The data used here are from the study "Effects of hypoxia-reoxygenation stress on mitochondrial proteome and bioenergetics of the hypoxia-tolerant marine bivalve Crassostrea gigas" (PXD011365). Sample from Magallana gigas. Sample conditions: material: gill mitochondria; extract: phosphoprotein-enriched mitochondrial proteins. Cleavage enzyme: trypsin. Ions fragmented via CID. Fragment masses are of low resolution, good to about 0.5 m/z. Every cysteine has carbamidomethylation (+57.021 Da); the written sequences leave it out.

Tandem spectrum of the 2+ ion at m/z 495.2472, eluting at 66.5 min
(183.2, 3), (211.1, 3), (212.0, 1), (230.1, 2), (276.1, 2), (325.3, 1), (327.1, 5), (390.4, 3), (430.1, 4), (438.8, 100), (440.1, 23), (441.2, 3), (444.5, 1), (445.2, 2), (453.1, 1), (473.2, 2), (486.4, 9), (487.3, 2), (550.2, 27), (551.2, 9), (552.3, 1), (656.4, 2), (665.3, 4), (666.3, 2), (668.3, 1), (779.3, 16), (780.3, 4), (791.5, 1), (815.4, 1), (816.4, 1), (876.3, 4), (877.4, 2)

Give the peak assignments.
{"453.1": "y3+", "550.2": "y4+", "665.3": "y5+", "779.3": "y6+", "876.3": "y7+", "438.8": "y7++", "211.1": "b2+", "440.1": "b4+", "668.3": "b6+", "183.2": "a2+", "486.4": "p-H2O++", "441.2": "b4+ 13C", "551.2": "y4+ 13C", "666.3": "y5+ 13C", "780.3": "y6+ 13C", "877.4": "y7+ 13C"}

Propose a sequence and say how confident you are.
LPNDPMFR - 99%